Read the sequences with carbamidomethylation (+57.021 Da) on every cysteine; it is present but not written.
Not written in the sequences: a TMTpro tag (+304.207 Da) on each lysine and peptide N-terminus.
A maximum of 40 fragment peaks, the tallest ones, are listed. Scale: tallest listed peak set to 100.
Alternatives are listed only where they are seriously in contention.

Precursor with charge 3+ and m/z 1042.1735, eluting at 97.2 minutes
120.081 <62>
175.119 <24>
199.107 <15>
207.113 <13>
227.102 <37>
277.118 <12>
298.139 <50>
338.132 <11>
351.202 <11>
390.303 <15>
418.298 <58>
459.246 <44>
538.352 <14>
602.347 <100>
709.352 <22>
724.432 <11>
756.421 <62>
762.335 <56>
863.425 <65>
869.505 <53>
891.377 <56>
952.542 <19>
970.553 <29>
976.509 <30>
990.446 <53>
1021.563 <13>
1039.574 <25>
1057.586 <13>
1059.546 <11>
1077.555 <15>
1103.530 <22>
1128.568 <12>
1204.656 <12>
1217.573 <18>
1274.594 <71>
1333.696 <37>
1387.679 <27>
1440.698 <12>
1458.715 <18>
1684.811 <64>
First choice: ICDP[Oxidation]GLTSFEPEALGNLVEGMDFHR (30%)
Ion assignments:
120.081 <62> immonium F
175.119 <24> y1
199.107 <15> int EP-CO
207.113 <13> n/a
227.102 <37> int EP
277.118 <12> int FE
298.139 <50> int PEA
338.132 <11> n/a
351.202 <11> n/a
390.303 <15> a1
418.298 <58> b1
459.246 <44> y3
538.352 <14> n/a
602.347 <100> n/a
709.352 <22> n/a
724.432 <11> n/a
756.421 <62> n/a
762.335 <56> y6
863.425 <65> b5
869.505 <53> n/a
891.377 <56> y7
952.542 <19> n/a
970.553 <29> n/a
976.509 <30> b6
990.446 <53> y8
1021.563 <13> n/a
1039.574 <25> n/a
1057.586 <13> n/a
1059.546 <11> b7-H2O
1077.555 <15> b7
1103.530 <22> y9
1128.568 <12> n/a
1204.656 <12> n/a
1217.573 <18> y10
1274.594 <71> y11
1333.696 <37> n/a
1387.679 <27> y12
1440.698 <12> b10
1458.715 <18> y13
1684.811 <64> y15

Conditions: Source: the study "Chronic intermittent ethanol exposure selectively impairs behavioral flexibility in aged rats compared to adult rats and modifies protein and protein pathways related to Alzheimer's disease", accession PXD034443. Species: Rattus norvegicus. The sample: material: hippocampus; time: aged (70 weeks old at start); tmt mix: ethanol gavage and water gavage rats; fraction: 22. Enzyme: trypsin. The data come from Q Exactive HF.